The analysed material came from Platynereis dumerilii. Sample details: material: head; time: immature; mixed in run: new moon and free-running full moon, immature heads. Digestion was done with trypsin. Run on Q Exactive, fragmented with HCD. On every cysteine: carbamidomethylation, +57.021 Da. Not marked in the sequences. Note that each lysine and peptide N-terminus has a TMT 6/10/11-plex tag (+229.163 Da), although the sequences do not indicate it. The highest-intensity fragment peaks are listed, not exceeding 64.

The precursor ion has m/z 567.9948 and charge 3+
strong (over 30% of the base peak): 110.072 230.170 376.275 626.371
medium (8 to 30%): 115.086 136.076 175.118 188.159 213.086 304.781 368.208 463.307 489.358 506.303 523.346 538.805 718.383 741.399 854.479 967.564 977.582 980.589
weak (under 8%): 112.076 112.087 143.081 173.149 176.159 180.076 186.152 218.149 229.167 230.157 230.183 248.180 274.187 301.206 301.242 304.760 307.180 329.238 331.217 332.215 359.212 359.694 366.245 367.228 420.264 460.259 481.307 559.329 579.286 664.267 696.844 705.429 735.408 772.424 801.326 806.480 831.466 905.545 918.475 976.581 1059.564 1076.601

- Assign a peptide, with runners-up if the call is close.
  HRPDLLDYSK
Estimated confidence: very high
Lower-ranked matches: none

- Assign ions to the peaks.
  imm H 110.072, imm R-NH3 112.087, imm Y 136.076, internal PD 213.086, cleaved tag 230.170, b4-NH3++ 359.694, b1 367.228, b4++ 368.208, y1 376.275, y2 463.307, b2-NH3 506.303, b7++ 538.805, y3 626.371, b4-NH3 718.383, b4 735.408, y4 741.399, b5-NH3 831.466, y5 854.479, y6 967.564, b7 1076.601

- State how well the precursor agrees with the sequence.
  The theoretical value, m/z 567.9945, yields a relative error of +0.6 ppm.

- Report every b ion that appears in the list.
  b1, b4 and b7.

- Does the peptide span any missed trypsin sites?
  None present.

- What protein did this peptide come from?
  Calponin-homology (CH) domain-containing protein (A4VB07), residues 169 to 178.